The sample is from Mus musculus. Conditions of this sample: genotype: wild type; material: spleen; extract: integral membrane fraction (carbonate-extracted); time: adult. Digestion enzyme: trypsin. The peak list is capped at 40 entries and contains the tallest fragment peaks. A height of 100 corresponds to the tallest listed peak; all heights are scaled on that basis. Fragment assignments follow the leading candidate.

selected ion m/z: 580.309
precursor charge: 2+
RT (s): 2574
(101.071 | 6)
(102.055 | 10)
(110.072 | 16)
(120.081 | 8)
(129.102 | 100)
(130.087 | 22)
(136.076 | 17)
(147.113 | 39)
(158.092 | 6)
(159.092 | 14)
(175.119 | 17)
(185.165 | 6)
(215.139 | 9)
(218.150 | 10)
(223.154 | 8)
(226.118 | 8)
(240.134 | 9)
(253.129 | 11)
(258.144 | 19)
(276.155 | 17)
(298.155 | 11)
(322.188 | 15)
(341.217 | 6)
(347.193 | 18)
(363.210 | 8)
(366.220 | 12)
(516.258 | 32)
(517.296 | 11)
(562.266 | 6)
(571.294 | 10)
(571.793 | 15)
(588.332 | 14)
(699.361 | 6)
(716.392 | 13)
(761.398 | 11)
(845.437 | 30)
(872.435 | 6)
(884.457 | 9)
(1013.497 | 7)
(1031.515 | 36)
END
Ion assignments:
147.11: y1
276.16: y2
347.19: y3
517.30: y5
588.33: y6
716.39: y7
845.44: y8
1031.52: y9
516.26: y9++
884.46: b8
1013.50: b9
129.10: y1-H2O
130.09: y1-NH3
258.14: y2-H2O
699.36: y7-NH3
298.16: b2-NH3
571.29: p-H2O++
571.79: p-NH3++
101.07: imm(Q)
102.06: imm(E)
159.09: imm(W)
Proposed sequence: KWEQAGIAEK [0.99]
PTMs: none; Formula: C52H82N14O16; Bonds covered: 8 of 9; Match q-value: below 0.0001; Order not fixed by the main ion series: G6-I7